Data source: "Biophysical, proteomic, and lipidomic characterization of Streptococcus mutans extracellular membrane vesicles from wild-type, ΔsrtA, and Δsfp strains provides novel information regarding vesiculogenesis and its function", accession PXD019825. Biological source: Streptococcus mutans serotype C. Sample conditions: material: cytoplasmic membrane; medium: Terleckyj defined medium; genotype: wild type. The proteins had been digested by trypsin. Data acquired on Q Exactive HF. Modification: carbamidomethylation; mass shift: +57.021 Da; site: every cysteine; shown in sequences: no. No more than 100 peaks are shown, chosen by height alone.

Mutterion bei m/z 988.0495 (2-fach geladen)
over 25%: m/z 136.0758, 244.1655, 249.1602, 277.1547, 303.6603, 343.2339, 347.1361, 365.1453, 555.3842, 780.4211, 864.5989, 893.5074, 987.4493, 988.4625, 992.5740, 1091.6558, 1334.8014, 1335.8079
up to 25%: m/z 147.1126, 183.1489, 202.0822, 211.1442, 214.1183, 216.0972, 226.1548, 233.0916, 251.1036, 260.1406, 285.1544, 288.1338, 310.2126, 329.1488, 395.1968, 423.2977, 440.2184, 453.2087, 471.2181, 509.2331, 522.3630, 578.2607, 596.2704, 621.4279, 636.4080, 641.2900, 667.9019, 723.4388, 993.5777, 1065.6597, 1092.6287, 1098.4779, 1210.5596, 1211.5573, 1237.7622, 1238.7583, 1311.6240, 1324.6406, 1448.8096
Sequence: YLYSNPTASNPLVLVVPK
Est. probability: 0.99
Modified residues: none
Elemental formula: C93H147N21O26
Explained intensity: 64%
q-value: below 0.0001
Residues whose order the peaks leave open: Y1-L2, S4-N5, T7-A8, S9-N10, P11-V13, L14-V15
Ion assignments: 136.0758 (Y immonium), 244.1655 (y2), 249.1602 (a2), 277.1547 (b2), 1334.8014 (y13), 1335.8079 (y13 M+1), 864.5989 (y8), 343.2339 (y3), 555.3842 (y5), 347.1361 (internal-YSN-H2O), 365.1453 (internal-YSN), 1065.6597 (y10), 251.1036 (internal-YS), 226.1548 (y2-H2O), 147.1126 (y1), 471.2181 (internal-PTASN), 211.1442 (internal-PL), 310.2126 (internal-PLV), 440.2184 (b3), 522.3630 (internal-PLVLV), 641.2900 (b5), 423.2977 (internal-PLVL), 667.9019 (y13++), 233.0916 (internal-YS-H2O), 183.1489 (internal-PL-CO), 1238.7583 (y12 M+1), 1237.7622 (y12), 509.2331 (b4-H2O), 202.0822 (internal-SN)